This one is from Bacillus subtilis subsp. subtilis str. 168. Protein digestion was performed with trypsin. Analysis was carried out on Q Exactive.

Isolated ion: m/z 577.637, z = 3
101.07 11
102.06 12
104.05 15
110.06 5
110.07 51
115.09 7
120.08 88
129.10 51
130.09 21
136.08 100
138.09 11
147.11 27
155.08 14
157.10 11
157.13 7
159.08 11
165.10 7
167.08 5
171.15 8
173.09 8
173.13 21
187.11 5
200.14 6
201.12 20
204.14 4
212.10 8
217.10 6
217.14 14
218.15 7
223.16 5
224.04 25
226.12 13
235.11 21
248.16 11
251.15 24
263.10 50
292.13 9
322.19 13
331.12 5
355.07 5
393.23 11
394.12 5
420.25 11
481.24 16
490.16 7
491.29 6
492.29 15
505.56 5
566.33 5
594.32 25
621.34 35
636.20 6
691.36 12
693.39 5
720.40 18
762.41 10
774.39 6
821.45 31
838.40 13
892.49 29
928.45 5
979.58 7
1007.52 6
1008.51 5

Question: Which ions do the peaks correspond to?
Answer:
* 101.07 = immonium Q
* 102.06 = immonium E
* 104.05 = immonium M
* 110.07 = immonium H
* 129.10 = y1-H2O
* 130.09 = y1-NH3
* 147.11 = y1
* 223.16 = a2
* 248.16 = y2
* 251.15 = b2
* 331.12 = int. SDQ
* 481.24 = b4
* 566.33 = a5
* 594.32 = b5
* 691.36 = y6
* 693.39 = b6
* 762.41 = b7-H2O
* 838.40 = y7

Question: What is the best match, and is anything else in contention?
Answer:
* HLTEIVSLM[+15.9949]SDQLTK	very high

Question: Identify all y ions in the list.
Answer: y1, y2, y6 and y7.

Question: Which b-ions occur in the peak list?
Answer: b2, b4, b5 and b6.

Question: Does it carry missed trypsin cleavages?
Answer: Zero.